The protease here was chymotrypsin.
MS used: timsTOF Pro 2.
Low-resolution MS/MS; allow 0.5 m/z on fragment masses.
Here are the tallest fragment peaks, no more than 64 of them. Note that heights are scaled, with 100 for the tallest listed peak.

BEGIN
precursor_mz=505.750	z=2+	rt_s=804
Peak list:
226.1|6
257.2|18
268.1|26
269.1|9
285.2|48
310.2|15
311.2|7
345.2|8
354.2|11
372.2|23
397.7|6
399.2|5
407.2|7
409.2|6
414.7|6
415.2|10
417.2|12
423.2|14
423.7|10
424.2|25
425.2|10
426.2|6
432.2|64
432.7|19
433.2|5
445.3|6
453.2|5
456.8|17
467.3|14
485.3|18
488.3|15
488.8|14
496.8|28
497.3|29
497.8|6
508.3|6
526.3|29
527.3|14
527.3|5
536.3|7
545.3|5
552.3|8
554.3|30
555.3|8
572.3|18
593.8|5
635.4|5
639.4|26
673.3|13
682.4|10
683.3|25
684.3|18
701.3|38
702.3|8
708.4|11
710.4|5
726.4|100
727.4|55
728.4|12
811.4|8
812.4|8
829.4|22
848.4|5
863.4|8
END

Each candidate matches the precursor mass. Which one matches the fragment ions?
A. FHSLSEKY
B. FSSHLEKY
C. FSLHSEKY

Candidate A: FHSLSEKY.

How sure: 99%
Ion assignments: 257.2 -> a2, 285.2 -> b2, 310.2 -> y2, 354.2 -> b3-H2O, 372.2 -> b3, 432.2 -> y7^2+, 467.3 -> b4-H2O, 485.3 -> b4, 496.8 -> prec-H2O^2+, 508.3 -> y4-H2O, 526.3 -> y4, 527.3 -> y4 13C, 554.3 -> b5-H2O, 572.3 -> b5, 639.4 -> y5, 673.3 -> a6, 683.3 -> b6-H2O, 701.3 -> b6, 702.3 -> b6 13C, 708.4 -> y6-H2O, 726.4 -> y6, 727.4 -> y6 13C, 811.4 -> b7-H2O, 829.4 -> b7, 863.4 -> y7